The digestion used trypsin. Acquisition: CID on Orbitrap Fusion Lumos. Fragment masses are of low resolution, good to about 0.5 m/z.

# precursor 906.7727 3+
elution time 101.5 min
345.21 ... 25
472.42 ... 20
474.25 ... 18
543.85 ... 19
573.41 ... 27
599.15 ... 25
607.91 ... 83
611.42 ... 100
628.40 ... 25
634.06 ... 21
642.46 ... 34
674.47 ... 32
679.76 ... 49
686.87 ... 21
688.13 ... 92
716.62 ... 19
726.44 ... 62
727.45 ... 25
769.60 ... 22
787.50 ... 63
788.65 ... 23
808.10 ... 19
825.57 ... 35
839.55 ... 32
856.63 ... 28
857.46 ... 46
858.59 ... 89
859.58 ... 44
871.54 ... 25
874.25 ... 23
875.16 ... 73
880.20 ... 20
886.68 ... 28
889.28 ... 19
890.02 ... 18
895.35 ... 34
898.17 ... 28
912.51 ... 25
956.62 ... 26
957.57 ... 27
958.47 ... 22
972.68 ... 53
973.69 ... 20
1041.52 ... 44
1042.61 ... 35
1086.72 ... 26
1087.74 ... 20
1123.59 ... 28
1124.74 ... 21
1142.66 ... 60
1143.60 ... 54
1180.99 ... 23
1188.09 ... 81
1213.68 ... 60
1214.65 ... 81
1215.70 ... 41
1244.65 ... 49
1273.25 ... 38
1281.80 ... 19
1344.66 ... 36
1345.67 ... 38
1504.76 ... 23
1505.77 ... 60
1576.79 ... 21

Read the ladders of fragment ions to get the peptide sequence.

Precursor (3+) at m/z 906.7727: neutral mass 2717.296 Da.

y fragments, read from the C-terminus, starting with one water and one proton (19.018):
y 345.21: +326.19 = a mass that would fit Y + Y
y 474.25: +129.04 = E
y 611.42: +137.17 = H
y 726.44: +115.02 = D
y 825.57: +99.13 = V
y 912.51: +86.94 = S
y 1041.52: +129.01 = E
y 1142.66: +101.14 = T
y 1213.68: +71.02 = A
y 1344.66: +130.98 = M
y 1504.76: +160.10 = C(+57.02)
From the final y ion to the whole peptide (MH+): 1213.54 = a gap, not read here

The b ions, taken from the N-terminus, build up from a proton (1.007):
b2 472.42: +471.41 = tentatively E + L/I, or N + Q, after taking off the terminal +229.16, order unknown
b3 573.41: +100.99 = T
b4 674.47: +101.06 = T
b5 787.50: +113.03 = L/I
b6 858.59: +71.09 = A
b7 972.68: +114.09 = N
b8 1086.72: +114.04 = N
b9 1214.65: +127.93 = Q
b11 1505.77: +291.12 = tentatively C(+57.02) + M, or Q + Y, order unknown
b12 1576.79: +71.02 = A

Putting the steps together: <gap 471.41>TTLANNQC(+57.02)MATESVDHE<gap 326.19>. This is not a full sequence. Read L as L or I.

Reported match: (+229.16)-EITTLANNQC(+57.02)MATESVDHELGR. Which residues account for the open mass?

The gap of 471.41 is (+229.16)-EI, calculated 471.290.
The gap of 326.19 is LGR, calculated 326.207.
Total: 2717.295 Da calculated, 2717.296 Da from the precursor.

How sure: 99%
Fragment matches: {"y3": 345.21, "y4": 474.25, "y5": 611.42, "y6": 726.44, "y7": 825.57, "y8": 912.51, "y9": 1041.52, "y10": 1142.66, "y11": 1213.68, "y12": 1344.66, "y13": 1504.76, "y15^2": 874.25, "y21^2": 1180.99, "b2": 472.42, "b3": 573.41, "b4": 674.47, "b5": 787.50, "b6": 858.59, "b7": 972.68, "b8": 1086.72, "b8^2": 543.85, "b9": 1214.65, "b11": 1505.77, "b12": 1576.79, "b13^2": 839.55, "y14-18^2": 808.10, "y17-18^2": 957.57, "b5-18": 769.60, "y6 iso1": 727.45, "b5 iso1": 788.65, "b6 iso1": 859.58, "b7 iso1": 973.69, "y9 iso1": 1042.61, "b8 iso1": 1087.74, "y10 iso1": 1143.60, "b9 iso1": 1215.70}